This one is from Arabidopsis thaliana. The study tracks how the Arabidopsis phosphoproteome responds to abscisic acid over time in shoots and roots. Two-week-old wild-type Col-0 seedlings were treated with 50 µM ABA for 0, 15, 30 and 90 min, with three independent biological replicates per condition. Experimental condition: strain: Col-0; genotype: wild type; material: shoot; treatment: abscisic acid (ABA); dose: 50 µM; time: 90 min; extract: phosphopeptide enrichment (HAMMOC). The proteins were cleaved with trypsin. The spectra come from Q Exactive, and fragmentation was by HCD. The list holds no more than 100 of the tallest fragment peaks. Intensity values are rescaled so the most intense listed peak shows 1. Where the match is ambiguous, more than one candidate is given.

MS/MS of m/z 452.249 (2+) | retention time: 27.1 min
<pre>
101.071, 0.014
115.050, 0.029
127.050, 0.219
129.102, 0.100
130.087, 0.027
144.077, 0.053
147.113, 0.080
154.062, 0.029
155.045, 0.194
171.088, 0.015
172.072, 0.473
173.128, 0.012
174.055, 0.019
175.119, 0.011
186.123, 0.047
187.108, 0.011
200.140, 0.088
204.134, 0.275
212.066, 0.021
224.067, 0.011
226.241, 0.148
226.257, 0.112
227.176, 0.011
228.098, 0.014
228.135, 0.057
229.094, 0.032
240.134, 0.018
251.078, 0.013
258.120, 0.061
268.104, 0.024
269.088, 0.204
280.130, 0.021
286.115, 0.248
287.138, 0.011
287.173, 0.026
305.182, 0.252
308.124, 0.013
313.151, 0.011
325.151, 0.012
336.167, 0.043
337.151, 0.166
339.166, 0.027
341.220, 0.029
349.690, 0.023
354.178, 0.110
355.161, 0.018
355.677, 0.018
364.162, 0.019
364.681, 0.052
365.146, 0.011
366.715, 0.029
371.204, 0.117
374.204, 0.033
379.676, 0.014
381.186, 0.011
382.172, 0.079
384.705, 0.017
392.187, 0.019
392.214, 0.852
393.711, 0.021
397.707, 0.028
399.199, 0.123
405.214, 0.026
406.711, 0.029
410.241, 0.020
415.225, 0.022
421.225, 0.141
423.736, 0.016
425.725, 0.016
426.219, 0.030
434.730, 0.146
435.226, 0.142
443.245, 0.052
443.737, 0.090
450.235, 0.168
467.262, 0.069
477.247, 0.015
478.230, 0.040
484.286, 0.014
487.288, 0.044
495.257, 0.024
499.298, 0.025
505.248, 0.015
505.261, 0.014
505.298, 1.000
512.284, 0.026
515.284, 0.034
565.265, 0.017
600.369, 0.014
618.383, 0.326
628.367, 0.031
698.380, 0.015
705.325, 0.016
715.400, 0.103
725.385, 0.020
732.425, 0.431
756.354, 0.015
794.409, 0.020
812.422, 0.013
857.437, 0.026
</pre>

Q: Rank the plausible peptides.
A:
* GNNLLSTGK [99%]

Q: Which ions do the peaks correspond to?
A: 129.102 is y1-H2O, 130.087 is y1-NH3, 144.077 is a2, 147.113 is y1, 154.062 is b2-H2O, 155.045 is b2-NH3, 172.072 is b2, 186.123 is y2-H2O, 187.108 is y2-NH3, 200.140 is internal-NL-CO, 204.134 is y2, 227.176 is internal-LL, 228.135 is internal-NL, 229.094 is internal-NN, 258.120 is a3, 268.104 is b3-H2O, 269.088 is b3-NH3, 286.115 is b3, 287.173 is y3-H2O, 305.182 is y3, 341.220 is internal-NLL, 366.715 is y7++, 371.204 is a4, 374.204 is y4-H2O, 381.186 is b4-H2O, 382.172 is b4-NH3, 392.214 is y4, 399.199 is b4, 415.225 is y8-NH3++, 423.736 is y8++, 443.245 is prec-H2O++, 443.737 is prec-NH3++, 484.286 is a5, 487.288 is y5-H2O, 495.257 is b5-NH3, 505.298 is y5, 512.284 is b5, 600.369 is y6-H2O, 618.383 is y6, 715.400 is y7-NH3, 732.425 is y7